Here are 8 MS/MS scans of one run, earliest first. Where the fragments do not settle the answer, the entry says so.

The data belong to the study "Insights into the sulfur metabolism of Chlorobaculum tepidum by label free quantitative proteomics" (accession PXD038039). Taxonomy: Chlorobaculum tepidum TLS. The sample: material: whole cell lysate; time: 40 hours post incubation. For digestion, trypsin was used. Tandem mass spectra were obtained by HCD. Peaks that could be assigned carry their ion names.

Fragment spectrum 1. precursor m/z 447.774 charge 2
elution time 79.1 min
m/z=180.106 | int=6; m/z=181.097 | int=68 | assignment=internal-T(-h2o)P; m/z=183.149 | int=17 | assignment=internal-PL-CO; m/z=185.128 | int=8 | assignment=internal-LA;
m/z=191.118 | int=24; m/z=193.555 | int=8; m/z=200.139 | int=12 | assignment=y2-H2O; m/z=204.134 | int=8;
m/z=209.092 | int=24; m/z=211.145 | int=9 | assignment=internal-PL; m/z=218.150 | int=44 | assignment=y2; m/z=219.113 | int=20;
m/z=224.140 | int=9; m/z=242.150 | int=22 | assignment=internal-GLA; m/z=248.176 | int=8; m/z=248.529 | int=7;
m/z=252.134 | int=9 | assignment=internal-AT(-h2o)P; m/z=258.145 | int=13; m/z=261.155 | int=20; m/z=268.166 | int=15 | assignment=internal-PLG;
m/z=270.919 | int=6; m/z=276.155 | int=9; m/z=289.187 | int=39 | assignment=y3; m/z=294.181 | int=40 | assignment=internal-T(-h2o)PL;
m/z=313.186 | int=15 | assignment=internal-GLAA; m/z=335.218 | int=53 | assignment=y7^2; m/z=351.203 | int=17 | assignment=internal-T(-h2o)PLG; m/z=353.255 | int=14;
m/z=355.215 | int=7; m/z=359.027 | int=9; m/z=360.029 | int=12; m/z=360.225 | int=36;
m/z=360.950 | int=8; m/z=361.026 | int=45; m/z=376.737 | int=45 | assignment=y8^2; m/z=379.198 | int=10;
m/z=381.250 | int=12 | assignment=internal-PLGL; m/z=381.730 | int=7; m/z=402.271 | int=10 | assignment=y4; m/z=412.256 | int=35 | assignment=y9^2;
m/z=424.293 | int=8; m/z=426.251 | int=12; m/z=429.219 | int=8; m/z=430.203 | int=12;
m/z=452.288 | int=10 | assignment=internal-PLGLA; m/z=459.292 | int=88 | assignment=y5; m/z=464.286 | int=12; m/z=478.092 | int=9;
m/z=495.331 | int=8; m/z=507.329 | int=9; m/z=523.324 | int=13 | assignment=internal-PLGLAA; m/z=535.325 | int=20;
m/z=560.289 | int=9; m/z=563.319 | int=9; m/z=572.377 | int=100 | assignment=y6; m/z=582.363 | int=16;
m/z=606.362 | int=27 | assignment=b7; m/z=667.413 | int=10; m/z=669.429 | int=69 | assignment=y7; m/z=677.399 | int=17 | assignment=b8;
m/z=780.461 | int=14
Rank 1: AAT(-h2o)PLGLAAK (90%)
Chemical formula: C41H71N11O11
Taxon: Chlorobaculum tepidum

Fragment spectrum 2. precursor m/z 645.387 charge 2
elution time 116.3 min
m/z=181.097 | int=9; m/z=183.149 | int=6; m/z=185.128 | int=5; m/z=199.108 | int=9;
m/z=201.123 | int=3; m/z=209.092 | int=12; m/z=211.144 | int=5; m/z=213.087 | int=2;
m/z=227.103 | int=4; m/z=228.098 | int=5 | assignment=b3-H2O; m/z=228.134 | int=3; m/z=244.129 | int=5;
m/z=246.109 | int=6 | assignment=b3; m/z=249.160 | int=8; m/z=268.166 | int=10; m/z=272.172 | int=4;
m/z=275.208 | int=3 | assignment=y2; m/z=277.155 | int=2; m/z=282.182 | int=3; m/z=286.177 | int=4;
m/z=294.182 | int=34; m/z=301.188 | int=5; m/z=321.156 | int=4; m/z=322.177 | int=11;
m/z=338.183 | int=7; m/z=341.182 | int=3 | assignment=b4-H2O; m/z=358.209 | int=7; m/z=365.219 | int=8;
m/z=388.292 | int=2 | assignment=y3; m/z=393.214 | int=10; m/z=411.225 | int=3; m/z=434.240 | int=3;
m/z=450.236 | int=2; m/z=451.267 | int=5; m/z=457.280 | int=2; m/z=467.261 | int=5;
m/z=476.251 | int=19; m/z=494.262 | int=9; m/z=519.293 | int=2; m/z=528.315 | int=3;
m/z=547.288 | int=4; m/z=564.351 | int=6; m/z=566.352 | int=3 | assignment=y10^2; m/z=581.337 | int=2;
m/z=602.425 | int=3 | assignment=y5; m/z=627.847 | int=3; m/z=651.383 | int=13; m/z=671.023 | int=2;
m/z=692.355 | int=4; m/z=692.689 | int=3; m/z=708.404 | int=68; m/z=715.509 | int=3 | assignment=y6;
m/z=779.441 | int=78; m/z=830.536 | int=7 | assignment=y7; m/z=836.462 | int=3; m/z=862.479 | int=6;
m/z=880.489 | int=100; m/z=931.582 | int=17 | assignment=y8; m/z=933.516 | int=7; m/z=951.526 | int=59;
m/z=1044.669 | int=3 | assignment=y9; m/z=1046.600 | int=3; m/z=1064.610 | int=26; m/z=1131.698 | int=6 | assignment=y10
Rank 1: SASLTDLTLLKK (90%)
Chemical formula: C57H104N14O19
Taxon: Chlorobaculum tepidum

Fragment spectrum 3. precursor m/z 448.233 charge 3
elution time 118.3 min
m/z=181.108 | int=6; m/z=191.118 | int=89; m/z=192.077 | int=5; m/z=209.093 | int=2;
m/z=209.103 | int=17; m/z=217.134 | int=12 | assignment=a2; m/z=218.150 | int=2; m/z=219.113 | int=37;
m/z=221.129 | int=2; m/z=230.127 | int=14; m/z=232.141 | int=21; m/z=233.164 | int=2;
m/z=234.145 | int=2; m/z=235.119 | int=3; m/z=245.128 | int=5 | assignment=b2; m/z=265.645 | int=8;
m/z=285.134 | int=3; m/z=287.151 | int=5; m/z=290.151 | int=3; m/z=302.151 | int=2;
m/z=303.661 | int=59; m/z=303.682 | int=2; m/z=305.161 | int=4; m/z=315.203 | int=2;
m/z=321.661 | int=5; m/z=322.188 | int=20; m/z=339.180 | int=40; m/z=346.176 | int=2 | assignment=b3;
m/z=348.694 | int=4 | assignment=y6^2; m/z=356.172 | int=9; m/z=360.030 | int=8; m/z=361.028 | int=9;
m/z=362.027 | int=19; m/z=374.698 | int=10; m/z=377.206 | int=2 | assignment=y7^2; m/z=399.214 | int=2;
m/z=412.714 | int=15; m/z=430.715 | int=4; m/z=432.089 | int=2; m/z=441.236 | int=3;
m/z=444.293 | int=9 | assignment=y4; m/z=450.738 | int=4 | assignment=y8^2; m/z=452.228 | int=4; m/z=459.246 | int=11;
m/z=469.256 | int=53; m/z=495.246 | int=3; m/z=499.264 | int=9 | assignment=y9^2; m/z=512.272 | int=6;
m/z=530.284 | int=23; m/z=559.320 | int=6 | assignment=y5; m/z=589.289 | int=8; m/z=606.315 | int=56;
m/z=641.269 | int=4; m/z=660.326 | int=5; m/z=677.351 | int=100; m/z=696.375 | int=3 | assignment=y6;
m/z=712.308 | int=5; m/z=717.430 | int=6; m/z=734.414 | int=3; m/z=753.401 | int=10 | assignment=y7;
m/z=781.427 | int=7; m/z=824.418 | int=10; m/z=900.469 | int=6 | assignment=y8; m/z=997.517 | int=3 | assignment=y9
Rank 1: PFTPFGHDGLVR (80%)

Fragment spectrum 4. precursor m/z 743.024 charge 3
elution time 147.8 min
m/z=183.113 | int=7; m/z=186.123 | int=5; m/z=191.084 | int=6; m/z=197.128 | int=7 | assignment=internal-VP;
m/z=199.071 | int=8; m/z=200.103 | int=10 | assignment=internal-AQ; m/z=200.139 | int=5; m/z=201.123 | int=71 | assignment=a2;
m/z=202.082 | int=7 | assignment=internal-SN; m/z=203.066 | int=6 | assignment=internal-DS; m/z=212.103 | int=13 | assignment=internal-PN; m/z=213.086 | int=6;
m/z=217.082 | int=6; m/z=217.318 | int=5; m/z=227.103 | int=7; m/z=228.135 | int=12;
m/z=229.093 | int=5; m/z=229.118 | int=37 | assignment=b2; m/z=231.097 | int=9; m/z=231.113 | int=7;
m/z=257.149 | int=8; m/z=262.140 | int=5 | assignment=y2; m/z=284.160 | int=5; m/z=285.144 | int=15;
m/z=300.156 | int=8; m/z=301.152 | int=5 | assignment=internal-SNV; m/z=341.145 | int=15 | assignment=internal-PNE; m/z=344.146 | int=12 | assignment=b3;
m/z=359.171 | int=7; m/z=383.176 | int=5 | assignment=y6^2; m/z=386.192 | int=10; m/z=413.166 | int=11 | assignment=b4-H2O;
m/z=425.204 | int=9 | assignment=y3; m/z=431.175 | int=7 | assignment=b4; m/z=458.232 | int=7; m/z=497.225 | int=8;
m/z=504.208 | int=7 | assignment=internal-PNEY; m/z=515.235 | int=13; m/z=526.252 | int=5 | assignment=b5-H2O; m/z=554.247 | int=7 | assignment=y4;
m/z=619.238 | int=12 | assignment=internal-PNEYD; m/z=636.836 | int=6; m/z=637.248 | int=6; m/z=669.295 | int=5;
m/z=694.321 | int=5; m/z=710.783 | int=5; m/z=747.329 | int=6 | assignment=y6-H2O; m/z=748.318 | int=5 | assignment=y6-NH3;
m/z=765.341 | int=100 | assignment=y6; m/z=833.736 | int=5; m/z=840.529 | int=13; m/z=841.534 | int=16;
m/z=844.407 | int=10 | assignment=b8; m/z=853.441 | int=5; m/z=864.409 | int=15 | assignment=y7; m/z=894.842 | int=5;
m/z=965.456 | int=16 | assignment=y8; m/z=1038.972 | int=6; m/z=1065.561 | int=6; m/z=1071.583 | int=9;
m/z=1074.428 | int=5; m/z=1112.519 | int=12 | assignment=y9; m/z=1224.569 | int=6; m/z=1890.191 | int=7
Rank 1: DIDSISNVAAQFTVPNEYDK via the M+1 peak (99%)
Chemical formula: C97H148N24O36
Taxon: Chlorobaculum tepidum

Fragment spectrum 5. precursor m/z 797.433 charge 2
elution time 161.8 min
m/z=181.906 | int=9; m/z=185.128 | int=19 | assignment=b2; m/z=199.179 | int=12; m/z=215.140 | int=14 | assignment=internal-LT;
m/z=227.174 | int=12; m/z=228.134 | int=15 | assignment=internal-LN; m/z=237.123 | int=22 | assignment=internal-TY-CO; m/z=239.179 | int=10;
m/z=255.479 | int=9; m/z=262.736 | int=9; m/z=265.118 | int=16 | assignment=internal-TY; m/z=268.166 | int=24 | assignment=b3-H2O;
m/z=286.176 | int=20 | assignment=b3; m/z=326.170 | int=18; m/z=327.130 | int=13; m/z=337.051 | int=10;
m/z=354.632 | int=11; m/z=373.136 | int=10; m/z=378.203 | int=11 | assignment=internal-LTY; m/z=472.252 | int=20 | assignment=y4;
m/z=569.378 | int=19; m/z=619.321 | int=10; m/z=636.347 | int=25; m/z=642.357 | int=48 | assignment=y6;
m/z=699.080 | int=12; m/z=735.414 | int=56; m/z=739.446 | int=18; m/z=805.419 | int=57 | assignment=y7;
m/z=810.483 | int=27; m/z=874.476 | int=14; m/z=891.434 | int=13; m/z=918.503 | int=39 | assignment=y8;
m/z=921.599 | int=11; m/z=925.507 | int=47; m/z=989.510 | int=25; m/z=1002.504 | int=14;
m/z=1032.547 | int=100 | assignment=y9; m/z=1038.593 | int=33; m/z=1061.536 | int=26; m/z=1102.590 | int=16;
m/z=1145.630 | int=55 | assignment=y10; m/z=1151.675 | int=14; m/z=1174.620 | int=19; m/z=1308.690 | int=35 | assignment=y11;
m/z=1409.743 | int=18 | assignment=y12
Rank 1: ALTYLNLYGITVD(-h2o)R (45%); or ALTYLNLYGIT(-h2o)VDR (45%)
Too few site-determining ions to place the modification firmly.
Taxon: Chlorobaculum tepidum

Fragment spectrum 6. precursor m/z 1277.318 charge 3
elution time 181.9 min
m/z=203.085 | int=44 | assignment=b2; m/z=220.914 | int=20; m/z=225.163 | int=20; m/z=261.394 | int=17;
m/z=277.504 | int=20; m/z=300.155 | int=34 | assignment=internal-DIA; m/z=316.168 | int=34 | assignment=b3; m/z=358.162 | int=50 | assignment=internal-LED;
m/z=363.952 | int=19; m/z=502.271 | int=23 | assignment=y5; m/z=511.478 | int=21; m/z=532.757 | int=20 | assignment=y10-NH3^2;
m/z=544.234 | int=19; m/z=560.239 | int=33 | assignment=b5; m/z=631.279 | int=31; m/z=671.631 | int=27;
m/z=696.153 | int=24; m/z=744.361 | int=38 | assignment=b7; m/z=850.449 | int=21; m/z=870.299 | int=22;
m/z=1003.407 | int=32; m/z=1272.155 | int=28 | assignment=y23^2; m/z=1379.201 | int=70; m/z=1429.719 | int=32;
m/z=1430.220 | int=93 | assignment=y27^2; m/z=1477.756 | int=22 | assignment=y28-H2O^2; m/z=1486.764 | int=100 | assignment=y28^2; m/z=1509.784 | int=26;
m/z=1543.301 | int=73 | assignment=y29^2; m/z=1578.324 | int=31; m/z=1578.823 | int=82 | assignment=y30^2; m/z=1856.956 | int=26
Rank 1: AMLEDIAILTGGTVISEEKGYKLEN(deam)ATMAYLGQAAR via the M+1 peak (65%); or AMLEDIAILTGGTVISEEKGYKLENATMAYLGQ(deam)AAR via the M+1 peak (25%)
Taxon: Chlorobaculum tepidum

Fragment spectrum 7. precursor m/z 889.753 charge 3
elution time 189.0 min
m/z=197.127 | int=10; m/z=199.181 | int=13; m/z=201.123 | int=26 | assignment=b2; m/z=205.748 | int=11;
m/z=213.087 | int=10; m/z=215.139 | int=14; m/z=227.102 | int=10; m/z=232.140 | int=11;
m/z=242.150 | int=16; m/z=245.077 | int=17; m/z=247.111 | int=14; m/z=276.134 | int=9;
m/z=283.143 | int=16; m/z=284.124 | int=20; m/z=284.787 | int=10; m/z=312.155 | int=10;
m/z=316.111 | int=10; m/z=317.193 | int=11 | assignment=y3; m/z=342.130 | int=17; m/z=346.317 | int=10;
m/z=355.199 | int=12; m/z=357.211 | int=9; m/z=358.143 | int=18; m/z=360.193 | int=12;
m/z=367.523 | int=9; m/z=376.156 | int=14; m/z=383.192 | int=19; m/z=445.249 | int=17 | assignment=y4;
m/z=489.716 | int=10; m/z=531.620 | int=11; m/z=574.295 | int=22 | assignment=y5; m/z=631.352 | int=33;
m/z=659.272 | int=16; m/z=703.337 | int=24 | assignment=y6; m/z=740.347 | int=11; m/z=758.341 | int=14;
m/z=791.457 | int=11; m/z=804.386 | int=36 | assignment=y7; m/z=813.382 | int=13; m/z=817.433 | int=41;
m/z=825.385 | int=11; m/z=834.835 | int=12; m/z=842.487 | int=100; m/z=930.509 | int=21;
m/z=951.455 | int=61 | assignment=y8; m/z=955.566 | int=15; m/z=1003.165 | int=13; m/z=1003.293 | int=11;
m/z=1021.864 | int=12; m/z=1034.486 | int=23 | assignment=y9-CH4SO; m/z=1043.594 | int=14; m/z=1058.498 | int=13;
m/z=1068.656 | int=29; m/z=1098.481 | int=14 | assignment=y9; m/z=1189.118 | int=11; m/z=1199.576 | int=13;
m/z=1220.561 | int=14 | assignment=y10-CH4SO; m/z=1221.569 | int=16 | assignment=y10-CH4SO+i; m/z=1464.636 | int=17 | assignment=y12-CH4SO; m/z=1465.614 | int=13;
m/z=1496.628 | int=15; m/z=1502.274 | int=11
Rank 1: SLFSGALFTTLDEWM(ox)FTEEQAAR via the M+1 peak (90%)
Chemical formula: C120H176N28O39S
Taxon: Chlorobaculum tepidum

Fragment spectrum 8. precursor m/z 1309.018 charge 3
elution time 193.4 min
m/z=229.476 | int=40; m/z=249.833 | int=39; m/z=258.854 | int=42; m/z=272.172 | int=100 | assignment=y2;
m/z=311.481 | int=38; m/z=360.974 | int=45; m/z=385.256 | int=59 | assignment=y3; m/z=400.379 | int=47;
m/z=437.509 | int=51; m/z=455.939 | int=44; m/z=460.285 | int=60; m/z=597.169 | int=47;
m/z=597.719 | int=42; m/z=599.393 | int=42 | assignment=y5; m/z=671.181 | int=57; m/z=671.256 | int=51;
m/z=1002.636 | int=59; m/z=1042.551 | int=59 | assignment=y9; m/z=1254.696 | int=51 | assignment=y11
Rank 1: AAGLPVVAGGPLFTTGYAEFPEVDYFVLNEAEITLPR via the M+1 peak (60%)